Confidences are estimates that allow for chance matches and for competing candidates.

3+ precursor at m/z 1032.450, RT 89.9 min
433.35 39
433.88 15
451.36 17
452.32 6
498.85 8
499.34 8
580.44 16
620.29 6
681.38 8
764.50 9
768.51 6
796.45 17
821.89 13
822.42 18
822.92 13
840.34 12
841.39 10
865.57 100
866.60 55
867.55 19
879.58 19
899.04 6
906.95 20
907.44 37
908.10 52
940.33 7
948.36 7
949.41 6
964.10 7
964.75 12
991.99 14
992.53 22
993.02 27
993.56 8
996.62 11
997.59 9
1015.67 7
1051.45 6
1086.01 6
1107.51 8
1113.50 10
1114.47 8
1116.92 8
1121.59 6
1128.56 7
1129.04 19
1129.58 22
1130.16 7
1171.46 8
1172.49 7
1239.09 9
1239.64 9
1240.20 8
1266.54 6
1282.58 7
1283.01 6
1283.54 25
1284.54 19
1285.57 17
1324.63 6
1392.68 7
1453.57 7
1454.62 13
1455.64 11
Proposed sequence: [Acetyl]-MMNNSGYSDAGLGLGDETDEMPSTEK[TMTpro] 99%
Chemical formula: C120[13C]7H200N30[15N]2O51S3; Theoretical neutral mass: 3094.3378 Da; Intensity explained: 45%; Bond coverage: 11 of 25; Protein's organism: Homo sapiens
Fragment matches:
mz,ion
865.57,y5
866.60,y5 isotope
433.35,y1-H2O or y5++
1283.54,b12
906.95,y14++
1284.54,b12 isotope
451.36,y1
580.44,y2
991.99,y16++
821.89,y12++
840.34,b7
996.62,y6
1113.50,b10
681.38,y3
498.85,y6++
1114.47,b10 isotope
1128.56,y19++
1453.57,b14
452.32,y1 isotope
620.29,b5
768.51,y4
1266.54,b12-NH3
1324.63,y9-NH3

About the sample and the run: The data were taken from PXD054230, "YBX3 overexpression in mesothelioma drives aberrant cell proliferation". The sample was sourced from Homo sapiens. OOPS (AGPC phase partition) interfaces and inputs solubilised in RapiGest, reduced, alkylated, trypsin digested, TMTpro labelled, high-pH reverse-phase fractionated; nano-LC C18 on Orbitrap Eclipse, DDA with TMT MS2/MS3. Digestion of the proteins employed trypsin. Tandem mass spectra were obtained by CID. Fragment tolerance: 0.5 m/z.